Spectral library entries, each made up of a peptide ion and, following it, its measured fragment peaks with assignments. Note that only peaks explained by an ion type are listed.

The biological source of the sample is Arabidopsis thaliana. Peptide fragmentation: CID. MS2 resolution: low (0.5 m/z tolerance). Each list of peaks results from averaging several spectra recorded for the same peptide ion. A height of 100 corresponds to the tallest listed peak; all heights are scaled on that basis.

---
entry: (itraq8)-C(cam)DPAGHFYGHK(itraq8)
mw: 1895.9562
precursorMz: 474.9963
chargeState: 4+
peak_mz: [440.2,451.5,452.5,465.4,575.2,580.4,581.4]
rel: [100,12,4,9,9,33,7]
annotation: ["y9+++","y1","y1 iso1","b1","y7++","b2","b2 iso1"]
Probability correct: 95%

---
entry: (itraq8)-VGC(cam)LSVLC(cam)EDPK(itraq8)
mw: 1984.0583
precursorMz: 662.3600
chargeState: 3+
peak_mz: [332.3,404.3,452.1,734.4,803.5,821.6,892.6,952.5,1437.8,1438.7]
rel: [17,65,100,31,35,30,8,88,45,27]
annotation: ["y3++","b1","b6-H2O++","b4","b5-H2O","b5","a6","y5","b10","b10 iso1"]
Probability correct: 99%

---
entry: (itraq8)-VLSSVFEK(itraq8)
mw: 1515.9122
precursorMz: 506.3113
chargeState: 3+
peak_mz: [404.4,457.2,548.5,580.4,663.4,673.5,674.5,709.5,727.5,728.4,772.6,790.5,937.6]
rel: [17,4,3,66,7,32,13,6,87,23,8,100,10]
annotation: ["b1","y5++","y7-H2O++","y2","a4","b4-H2O","b4-H2O iso1","y3-H2O","y3","y3 iso1","b5-H2O","b5","b6"]
Probability correct: 98%